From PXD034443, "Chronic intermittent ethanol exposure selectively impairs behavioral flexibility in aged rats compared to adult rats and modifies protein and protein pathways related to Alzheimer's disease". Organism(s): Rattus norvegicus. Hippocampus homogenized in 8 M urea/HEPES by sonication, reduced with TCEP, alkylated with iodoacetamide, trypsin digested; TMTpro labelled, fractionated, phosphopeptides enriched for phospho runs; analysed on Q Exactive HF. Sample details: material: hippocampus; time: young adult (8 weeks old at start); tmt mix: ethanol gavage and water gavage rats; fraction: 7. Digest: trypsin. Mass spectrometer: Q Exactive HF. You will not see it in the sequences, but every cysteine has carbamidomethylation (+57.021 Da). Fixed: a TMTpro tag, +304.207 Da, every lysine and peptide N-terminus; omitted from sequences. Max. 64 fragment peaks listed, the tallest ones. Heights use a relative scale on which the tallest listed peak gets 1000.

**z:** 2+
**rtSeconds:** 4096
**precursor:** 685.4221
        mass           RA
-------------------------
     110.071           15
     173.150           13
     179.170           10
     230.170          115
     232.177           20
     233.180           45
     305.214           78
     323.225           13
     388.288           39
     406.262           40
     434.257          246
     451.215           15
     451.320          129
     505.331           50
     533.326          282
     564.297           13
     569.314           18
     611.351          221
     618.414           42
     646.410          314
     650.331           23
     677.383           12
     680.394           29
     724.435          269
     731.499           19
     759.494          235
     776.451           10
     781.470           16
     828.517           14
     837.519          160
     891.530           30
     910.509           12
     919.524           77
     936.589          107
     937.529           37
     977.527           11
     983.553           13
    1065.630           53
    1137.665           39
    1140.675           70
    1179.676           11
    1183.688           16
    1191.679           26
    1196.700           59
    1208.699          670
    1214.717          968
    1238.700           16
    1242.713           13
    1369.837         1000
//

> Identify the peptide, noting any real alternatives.
1) EVIAAMK	90%

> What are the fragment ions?
1369.837: precursor+, 646.410: b3+, 533.326: b2+, 724.435: y4+, 434.257: b1+, 837.519: y5+, 451.320: y1+, 936.589: y6+, 305.214: tag ion, 919.524: b6+, 505.331: a2+, 618.414: a3+, 406.262: a1+, 891.530: a6+